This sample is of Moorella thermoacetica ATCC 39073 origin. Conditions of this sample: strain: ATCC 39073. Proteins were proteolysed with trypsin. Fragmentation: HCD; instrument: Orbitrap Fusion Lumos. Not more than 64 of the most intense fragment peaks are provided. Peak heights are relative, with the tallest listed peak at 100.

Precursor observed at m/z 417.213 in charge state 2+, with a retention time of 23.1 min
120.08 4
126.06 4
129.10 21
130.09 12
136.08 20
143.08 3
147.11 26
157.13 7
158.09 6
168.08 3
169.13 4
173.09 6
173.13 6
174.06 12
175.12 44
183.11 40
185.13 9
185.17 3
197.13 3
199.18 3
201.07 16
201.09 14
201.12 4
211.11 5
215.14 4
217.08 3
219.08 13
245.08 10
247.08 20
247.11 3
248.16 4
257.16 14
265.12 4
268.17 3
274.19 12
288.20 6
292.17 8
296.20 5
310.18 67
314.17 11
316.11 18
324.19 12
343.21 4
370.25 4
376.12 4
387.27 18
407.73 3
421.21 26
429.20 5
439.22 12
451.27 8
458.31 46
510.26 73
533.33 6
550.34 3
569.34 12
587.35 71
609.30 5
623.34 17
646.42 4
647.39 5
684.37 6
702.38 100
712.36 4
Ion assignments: 175.12 [y(1) +R]; 274.19 [y(2) +V]; 387.27 [y(3) +I]; 458.31 [y(4) +A]; 587.35 [y(5) +E]; 702.38 [y(6) +D]; 247.08 [b(2) +MD]; 376.12 [b(3) +E]; 158.09 [y(1)-NH3]; 257.16 [y(2)-NH3]; 370.25 [y(3)-NH3]; 569.34 [y(5)-H2O]; 684.37 [y(6)-H2O]; 219.08 [a(2)]; 314.17 [EAI internal]; 316.11 [DEA internal]; 429.20 [DEAI internal]
Best hit: MDEAIVR
Est. probability: 99%
PTMs: none | Elemental formula: C34H60N10O12S | Explained intensity: 44% | Bonds covered: 6 of 6 | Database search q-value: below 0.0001 | Observed mass: 832.411 Da | Order not fixed by the main ion series: none